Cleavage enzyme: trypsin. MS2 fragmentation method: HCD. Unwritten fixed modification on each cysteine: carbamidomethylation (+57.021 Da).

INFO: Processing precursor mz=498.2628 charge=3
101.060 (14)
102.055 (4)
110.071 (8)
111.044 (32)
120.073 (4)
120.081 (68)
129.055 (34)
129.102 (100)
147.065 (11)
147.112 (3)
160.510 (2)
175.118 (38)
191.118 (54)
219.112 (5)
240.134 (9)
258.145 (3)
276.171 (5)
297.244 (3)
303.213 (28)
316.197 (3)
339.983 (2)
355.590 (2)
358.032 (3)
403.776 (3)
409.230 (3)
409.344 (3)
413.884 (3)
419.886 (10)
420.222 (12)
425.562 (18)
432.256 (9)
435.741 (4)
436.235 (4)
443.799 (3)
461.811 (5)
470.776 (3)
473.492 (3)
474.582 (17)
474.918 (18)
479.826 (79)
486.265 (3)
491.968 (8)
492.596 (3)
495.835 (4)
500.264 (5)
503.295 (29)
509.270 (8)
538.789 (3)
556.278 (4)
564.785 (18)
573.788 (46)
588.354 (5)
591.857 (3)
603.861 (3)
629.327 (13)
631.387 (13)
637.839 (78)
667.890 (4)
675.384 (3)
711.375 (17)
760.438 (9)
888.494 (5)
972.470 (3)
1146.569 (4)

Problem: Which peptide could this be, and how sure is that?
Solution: AFKEEQEKAEKR
Chance of being right: 0.99

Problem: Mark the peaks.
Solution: y1 at 175.12, y2 at 303.21, y3 at 432.26, y4 at 503.30, y5 at 631.39, y5^2 at 316.20, y6 at 760.44, y7 at 888.49, y8^2 at 509.27, y9 at 1146.57, y9^2 at 573.79, y10^2 at 637.84, y10^3 at 425.56, y11^2 at 711.38, y11^3 at 474.58, b2 at 219.11, y4-NH3 at 486.27, y7-H2O^2 at 435.74, y7-NH3^2 at 436.24, y8-H2O^2 at 500.26, y9-H2O^2 at 564.79, y10-NH3^2 at 629.33, b8-H2O at 972.47, a2 at 191.12, parent-NH3^3 at 492.60, int. KE-H2O at 240.13, int. KE at 258.15, int. FK at 276.17, immonium E at 102.06, immonium F at 120.08, y11^3+i at 474.92